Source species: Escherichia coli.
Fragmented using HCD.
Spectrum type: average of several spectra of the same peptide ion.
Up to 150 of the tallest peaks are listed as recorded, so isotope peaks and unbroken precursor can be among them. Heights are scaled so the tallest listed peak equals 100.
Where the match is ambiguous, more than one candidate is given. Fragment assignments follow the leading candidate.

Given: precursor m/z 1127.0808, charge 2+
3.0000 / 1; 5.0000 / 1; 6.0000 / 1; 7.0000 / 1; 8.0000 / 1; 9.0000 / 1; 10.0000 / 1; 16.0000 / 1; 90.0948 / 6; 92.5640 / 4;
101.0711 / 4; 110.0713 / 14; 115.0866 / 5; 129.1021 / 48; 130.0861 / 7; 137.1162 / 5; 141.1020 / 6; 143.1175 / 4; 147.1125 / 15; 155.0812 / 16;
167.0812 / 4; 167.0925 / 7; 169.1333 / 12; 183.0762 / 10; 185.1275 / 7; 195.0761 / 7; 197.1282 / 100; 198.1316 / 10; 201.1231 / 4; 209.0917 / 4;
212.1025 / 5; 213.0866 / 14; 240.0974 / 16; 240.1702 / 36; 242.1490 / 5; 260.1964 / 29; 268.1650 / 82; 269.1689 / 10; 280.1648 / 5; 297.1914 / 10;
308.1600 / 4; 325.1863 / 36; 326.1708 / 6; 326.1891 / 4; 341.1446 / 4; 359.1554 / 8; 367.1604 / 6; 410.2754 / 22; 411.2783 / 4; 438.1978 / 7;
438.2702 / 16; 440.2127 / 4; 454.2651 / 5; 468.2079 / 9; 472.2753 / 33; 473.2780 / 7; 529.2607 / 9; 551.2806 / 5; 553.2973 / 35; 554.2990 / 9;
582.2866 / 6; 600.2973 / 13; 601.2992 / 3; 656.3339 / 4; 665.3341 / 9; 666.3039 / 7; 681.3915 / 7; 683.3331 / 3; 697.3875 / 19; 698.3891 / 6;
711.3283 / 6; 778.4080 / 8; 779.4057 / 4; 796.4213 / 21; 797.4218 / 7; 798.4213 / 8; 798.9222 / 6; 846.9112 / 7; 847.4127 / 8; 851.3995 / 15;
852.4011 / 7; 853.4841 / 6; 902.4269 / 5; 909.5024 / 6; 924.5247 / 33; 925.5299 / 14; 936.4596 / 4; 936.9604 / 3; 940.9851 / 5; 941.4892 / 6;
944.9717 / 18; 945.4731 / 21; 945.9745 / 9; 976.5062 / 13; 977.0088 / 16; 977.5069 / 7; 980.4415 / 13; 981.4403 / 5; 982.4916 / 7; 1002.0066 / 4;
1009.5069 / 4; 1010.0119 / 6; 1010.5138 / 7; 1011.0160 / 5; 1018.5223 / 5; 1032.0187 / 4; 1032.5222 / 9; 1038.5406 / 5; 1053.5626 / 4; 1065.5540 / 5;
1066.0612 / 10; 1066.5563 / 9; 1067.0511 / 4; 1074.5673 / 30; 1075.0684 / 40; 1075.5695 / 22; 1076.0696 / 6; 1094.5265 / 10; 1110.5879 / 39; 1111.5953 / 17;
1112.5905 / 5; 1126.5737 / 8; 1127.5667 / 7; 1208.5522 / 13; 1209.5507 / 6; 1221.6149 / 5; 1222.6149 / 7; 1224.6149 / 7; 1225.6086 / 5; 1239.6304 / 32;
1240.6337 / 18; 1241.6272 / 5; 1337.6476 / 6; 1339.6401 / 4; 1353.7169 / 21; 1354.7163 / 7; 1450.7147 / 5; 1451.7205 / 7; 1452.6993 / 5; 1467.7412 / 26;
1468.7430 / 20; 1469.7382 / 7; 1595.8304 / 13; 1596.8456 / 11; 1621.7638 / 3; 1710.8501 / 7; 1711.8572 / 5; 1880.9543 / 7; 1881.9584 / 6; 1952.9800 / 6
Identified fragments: 129.10 = y1-18, 1110.59 = y10, 924.52 = y8, 472.28 = y4, 1239.63 = y11, 260.20 = y2, 1467.74 = y13, 1468.74 = y13 isotope, 697.39 = y6, 1240.63 = y11 isotope, 1111.60 = y10 isotope, 977.01 = y18^2 isotope, 147.11 = y1, 925.53 = y8 isotope, 976.51 = y18^2, 1595.83 = y14, 1596.85 = y14 isotope, 798.42 = y14^2, 359.16 = internal DKD, 473.28 = y4 isotope, 1451.72 = y13-17 isotope, 1710.85 = y15, 977.51 = y18^2 2nd isotope, 130.09 = y1-17, 1469.74 = y13 2nd isotope, 438.20 = internal PQPD, 1222.61 = y11-17, 1880.95 = y17, 798.92 = y14^2 isotope, 941.49 = y17^2 isotope, 326.17 = internal PDI, 1881.96 = y17 isotope, 698.39 = y6 isotope, 853.48 = y7, 1221.61 = y11-18, 1112.59 = y10 2nd isotope, 454.27 = y4-18, 1241.63 = y11 2nd isotope, 1711.86 = y15 isotope, 551.28 = internal PQPDI, 242.15 = internal AGI, 1450.71 = y13-17, 940.99 = y17^2, 341.14 = internal QPD, 1053.56 = y9, 101.07 = Q immonium
Best match: IM(cam)AGIDKDIEGEARPQPDIK
Certainty: 0.90
Lower-ranked matches: (cam)-IMAGIDKDIEGEARPQPDIK 0.05
Positional isomers that this scan does not fully resolve.
Modified residues: carbamidomethylation on M2
Calculated monoisotopic mass: 2252.1471 Da
Share of listed intensity explained: 34%
Bonds covered: 14 of 19
Order not fixed by the main ion series: I1-M2, G4-I5, D8-I9, P15-Q16, P17-D18